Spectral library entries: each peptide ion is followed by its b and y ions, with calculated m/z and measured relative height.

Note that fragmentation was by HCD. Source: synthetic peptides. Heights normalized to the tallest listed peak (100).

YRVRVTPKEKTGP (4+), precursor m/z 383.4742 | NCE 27
116.071: 42 y1
173.092: 11 y2
259.157: 1 b6^3+
274.140: 9 y3
288.174: 6 b4^2+
320.172: 1 b2
334.207: 10 b8^3+
337.708: 3 b5^2+
371.552: 4 y10^3+
377.221: 10 b9^3+
378.716: 7 y7^2+
388.232: 100 b6^2+
402.235: 14 y4
404.575: 1 y11^3+
419.919: 14 b10^3+
436.759: 4 b7^2+
453.602: 8 b11^3+
472.609: 66 b12^3+
478.774: 2 y9^2+
500.806: 22 b8^2+
531.277: 37 y5
556.825: 2 y10^2+
565.327: 6 b9^2+
629.375: 6 b10^2+
659.372: 5 y6

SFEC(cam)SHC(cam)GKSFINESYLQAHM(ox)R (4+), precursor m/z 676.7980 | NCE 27
175.119: 10 y1
235.108: 50 b2
265.629: 7 y4^2+
322.154: 10 y2
329.658: 8 y5^2+
364.150: 10 b3
386.200: 13 y6^2+
459.213: 26 y3
467.732: 6 y7^2+
511.248: 15 y8^2+
530.250: 36 y4
547.213: 8 b9^2+
561.901: 5 b14^3+
632.791: 21 y10^2+
652.973: 9 y16^3+
658.309: 54 y5
664.263: 7 b11^2+
689.333: 17 y11^2+
698.660: 13 y17^3+
727.670: 20 y18^3+
762.867: 8 y12^2+
771.393: 20 y6
781.014: 48 y19^3+
806.383: 23 y13^2+
824.028: 100 y20^3+
842.348: 16 b14^2+
873.051: 7 y21^3+
885.864: 27 b15^2+
934.456: 7 y7
967.396: 22 b16^2+
1021.488: 8 y8

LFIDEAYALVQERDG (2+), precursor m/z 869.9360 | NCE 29
191.066: 1 y2
261.160: 100 b2
347.167: 17 y3
374.244: 7 b3
476.210: 22 y4
489.271: 12 b4
525.764: 1 y9^2+
604.269: 59 y5
618.313: 5 b5
689.350: 10 b6
703.337: 57 y6
739.860: 1 y13^2+
813.394: 1 y14^2+
816.421: 51 y7
852.414: 5 b7
887.458: 73 y8
923.451: 11 b8
1036.535: 3 b9
1050.521: 70 y9
1121.559: 41 y10
1135.603: 2 b10
1250.601: 20 y11
1365.628: 44 y12
1392.705: 1 b12
1478.712: 24 y13
1625.781: 2 y14

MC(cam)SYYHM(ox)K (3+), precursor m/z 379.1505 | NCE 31
147.113: 20 y1
292.078: 24 b2
294.148: 100 y2
297.639: 13 y4^2+
379.110: 10 b3
379.171: 26 y5^2+
422.687: 26 y6^2+
431.207: 93 y3
502.702: 32 y7^2+
594.270: 81 y4
757.334: 41 y5
844.366: 31 y6

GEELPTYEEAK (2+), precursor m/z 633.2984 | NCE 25
147.113: 1 y1
187.071: 34 b2
218.150: 1 y2
316.114: 52 b3
347.193: 1 y3
419.203: 15 y7^2+
429.198: 12 b4
475.745: 3 y8^2+
476.235: 2 y4
526.251: 1 b5
540.266: 1 y9^2+
604.788: 1 y10^2+
627.298: 1 b6
639.298: 2 y5
740.346: 3 y6
790.362: 1 b7
837.399: 100 y7
919.404: 1 b8
950.483: 10 y8
1048.447: 1 b9
1079.526: 7 y9
1119.484: 1 b10